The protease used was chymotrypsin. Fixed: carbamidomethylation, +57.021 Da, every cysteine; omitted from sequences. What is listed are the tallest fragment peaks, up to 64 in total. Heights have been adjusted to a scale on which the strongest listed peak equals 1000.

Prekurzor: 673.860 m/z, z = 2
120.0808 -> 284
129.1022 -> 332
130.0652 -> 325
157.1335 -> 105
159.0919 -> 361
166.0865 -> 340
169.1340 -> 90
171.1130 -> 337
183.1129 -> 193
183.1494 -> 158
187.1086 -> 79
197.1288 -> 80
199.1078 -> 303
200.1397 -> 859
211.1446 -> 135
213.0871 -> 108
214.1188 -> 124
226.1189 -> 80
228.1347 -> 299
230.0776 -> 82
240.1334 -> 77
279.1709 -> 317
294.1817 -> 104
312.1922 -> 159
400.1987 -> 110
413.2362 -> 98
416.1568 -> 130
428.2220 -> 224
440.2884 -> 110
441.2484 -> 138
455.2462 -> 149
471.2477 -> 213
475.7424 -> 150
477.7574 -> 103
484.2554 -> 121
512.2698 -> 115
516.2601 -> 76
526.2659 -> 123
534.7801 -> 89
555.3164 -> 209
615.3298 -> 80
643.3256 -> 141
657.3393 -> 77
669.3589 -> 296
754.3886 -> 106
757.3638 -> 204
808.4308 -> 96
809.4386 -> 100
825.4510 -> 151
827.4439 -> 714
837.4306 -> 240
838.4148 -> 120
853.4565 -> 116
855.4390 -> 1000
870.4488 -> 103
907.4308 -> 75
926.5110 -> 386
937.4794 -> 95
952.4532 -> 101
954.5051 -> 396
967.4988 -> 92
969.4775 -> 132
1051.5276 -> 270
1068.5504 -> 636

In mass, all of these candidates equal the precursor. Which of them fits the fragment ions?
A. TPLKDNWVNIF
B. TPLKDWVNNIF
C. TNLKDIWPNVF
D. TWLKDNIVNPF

Answer: A, TPLKDNWVNIF.

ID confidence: 0.99
Ion assignments:
| m/z | ion |
|---|---|
| 120.08 | imm F |
| 159.09 | imm W |
| 166.09 | y1 |
| 171.11 | a2 |
| 183.15 | PL-28 internal |
| 199.11 | b2 |
| 200.14 | NI-28 internal |
| 211.14 | PL internal |
| 214.12 | VN internal |
| 228.13 | NI internal |
| 230.08 | DN internal |
| 279.17 | y2 |
| 294.18 | b3-18 |
| 312.19 | b3 |
| 400.20 | NWV internal |
| 416.16 | DNW internal |
| 428.22 | b7^2 |
| 440.29 | b4 |
| 477.76 | b8^2 |
| 526.27 | b9-17^2 |
| 534.78 | b9^2 |
| 555.32 | b5 |
| 669.36 | b6 |
| 754.39 | PLKDNW internal |
| 827.44 | a7 |
| 837.43 | b7-18 |
| 838.41 | b7-17 |
| 855.44 | b7 |
| 907.43 | y7 |
| 926.51 | a8 |
| 937.48 | b8-17 |
| 954.51 | b8 |
| 1051.53 | b9-17 |
| 1068.55 | b9 |